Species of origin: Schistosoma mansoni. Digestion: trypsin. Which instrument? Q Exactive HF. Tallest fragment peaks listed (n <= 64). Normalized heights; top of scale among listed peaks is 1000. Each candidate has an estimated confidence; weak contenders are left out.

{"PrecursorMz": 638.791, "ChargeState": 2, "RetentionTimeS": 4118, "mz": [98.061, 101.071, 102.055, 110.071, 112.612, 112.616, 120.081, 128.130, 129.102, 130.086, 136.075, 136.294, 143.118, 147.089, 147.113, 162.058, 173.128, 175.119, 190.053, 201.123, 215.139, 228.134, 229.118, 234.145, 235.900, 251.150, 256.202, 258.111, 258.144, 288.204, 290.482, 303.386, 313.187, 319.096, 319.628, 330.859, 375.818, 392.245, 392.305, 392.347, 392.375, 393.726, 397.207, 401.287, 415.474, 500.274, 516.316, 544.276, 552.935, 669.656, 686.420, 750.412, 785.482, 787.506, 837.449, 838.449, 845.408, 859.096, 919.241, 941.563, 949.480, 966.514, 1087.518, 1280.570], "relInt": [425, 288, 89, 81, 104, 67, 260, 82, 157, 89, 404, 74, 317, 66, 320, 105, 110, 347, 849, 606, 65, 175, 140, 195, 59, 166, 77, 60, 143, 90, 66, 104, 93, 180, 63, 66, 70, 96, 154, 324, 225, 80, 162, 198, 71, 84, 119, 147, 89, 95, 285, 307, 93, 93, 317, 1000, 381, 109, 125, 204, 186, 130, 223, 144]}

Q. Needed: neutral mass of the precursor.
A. Mass (neutral) 1275.567 Da, computed as (m/z − 1.00728) × 2.

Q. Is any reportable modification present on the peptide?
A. Yes. Modification list: acetylation on the N-terminus and oxidation on M1.

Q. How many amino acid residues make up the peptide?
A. The peptide is 10 residues long.

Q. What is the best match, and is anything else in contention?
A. [Acetyl]-M[Oxidation]ELSDVFYSK (almost certain)

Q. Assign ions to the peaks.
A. 102.055 (Imm-E); 120.081 (Imm-F); 129.102 (y1-H2O); 130.086 (y1-NH3); 136.075 (Imm-Y); 147.113 (y1); 162.058 (a1); 190.053 (b1); 234.145 (y2); 319.096 (b2); 397.207 (y3); 544.276 (y4); 845.408 (y7)